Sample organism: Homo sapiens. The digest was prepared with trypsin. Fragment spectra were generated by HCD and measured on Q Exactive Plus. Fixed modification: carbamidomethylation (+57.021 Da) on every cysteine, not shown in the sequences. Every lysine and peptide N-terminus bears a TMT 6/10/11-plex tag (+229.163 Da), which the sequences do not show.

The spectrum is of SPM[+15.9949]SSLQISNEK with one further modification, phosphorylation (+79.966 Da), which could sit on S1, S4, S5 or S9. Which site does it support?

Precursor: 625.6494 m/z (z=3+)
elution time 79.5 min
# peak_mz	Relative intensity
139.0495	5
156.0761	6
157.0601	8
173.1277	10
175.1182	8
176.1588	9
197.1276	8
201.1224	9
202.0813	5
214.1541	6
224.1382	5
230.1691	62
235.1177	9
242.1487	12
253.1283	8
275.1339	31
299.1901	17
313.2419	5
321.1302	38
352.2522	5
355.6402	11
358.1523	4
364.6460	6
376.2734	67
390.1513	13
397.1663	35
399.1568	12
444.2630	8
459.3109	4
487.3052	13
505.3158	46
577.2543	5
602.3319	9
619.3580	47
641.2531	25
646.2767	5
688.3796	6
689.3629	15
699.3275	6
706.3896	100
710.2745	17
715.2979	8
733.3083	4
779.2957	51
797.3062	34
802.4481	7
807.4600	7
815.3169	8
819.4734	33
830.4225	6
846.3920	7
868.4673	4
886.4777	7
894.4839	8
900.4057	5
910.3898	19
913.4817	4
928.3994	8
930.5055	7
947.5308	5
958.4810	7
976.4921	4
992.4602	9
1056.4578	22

b1 at 397.1663 and b3 at 641.2531 will fit S1 but will not fit S4. On the basis of b1 at 397.1663 and b3 at 641.2531, the site that fits is S1, not S5. Fits S1, not S9: b1 at 397.1663, y4 at 706.3896 and y5 at 819.4734. S[+79.9663]PM[+15.9949]SSLQISNEK, modified at S1.

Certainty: very high, 99%
Fragment matches:
173.1277	int. SL-CO
201.1224	int. SL
202.0813	int. SN
214.1541	int. LQ-CO
230.1691	intact tag
242.1487	int. LQ
376.2734	y1
397.1663	b1
487.3052	y2-H2O
505.3158	y2
577.2543	b3-CH4SO
602.3319	y3-NH3
619.3580	y3
641.2531	b3
688.3796	y4-H2O
689.3629	y4-NH3
706.3896	y4
710.2745	b4-H2O
797.3062	b5-H2O
802.4481	y5-NH3
815.3169	b5
819.4734	y5
830.4225	b6-H3PO4
900.4057	a6
910.3898	b6-H2O
928.3994	b6
930.5055	y6-NH3
947.5308	y6
958.4810	b7-H3PO4
992.4602	b7-CH4SO
1056.4578	b7